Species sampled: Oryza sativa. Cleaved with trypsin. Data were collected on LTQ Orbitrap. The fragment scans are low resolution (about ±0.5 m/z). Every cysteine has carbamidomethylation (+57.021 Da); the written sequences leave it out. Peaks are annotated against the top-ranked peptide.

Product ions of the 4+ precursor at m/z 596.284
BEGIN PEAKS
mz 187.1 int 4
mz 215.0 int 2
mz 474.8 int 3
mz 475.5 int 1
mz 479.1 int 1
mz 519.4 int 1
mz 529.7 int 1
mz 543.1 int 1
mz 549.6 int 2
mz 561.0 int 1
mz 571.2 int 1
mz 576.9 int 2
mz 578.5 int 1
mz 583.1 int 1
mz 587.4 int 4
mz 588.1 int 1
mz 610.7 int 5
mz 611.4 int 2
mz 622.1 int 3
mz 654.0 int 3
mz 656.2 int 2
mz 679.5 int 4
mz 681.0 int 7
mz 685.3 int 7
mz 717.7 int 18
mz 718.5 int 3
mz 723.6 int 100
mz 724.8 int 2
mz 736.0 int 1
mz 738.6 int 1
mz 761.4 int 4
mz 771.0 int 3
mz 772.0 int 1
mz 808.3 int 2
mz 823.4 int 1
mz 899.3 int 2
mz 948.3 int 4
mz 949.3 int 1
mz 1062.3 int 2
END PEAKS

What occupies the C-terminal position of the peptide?
Lysine [K].

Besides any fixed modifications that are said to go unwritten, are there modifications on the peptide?
None to report.

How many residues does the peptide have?
21 residues in total.

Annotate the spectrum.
[(948.3, "y9"), (474.8, "y9^2"), (681.0, "y12^2 +FHQ"), (685.3, "y18^3"), (723.6, "y19^3 +D"), (654.0, "b11^2"), (187.1, "a2"), (717.7, "b12^2 or y19-H2O^3"), (949.3, "y9 M+1")]

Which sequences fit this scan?
* TLDSTHHDDFHQPNFATASIK | 0.99

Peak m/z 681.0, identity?
The signal at m/z 681.0 is annotated y12^2: the last 12 residues (FHQPNFATASIK), charge 2+.

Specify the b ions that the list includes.
b11.